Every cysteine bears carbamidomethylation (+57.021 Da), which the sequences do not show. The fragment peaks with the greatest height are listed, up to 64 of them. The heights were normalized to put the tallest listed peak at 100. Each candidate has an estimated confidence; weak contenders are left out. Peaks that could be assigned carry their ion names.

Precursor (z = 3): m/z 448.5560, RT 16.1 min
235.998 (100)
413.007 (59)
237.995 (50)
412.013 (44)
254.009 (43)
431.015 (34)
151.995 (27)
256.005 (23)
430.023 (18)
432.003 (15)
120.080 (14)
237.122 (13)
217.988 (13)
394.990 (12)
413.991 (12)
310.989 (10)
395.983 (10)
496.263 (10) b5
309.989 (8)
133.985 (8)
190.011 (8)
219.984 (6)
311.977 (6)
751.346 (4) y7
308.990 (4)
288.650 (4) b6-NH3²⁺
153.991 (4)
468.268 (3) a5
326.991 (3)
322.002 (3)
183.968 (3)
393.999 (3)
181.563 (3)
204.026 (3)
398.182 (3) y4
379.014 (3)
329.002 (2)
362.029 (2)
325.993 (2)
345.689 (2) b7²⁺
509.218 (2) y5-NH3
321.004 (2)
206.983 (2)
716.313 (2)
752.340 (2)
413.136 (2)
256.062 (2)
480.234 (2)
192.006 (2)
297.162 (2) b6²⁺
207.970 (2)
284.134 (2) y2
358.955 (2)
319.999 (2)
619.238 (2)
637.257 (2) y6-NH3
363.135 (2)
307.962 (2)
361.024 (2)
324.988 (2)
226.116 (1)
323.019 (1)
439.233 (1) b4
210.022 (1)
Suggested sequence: GRPQGPPQQGGHQ
Estimated confidence: very likely, 90%
Mods: none; Formula: C55H86N22O18; Calculated mass: 1342.6490 Da; Precursor error: -2.1 ppm; Explained intensity: 5%; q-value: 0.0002; Species: Homo sapiens; Precursor neutral mass: 1342.646 Da

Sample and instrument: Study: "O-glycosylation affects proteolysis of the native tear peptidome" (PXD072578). The sample was taken from Homo sapiens. Endogenous (native) tear fluid peptides were profiled to characterise circulating O-glycopeptides and how O-glycan proximity affects proteolytic cleavage. Tear fluid from two individual donors and one pooled sample was analysed label-free without enzymatic digestion. Enzyme field: none; sample not digested. Spectra from Orbitrap Eclipse, fragmentation method HCD.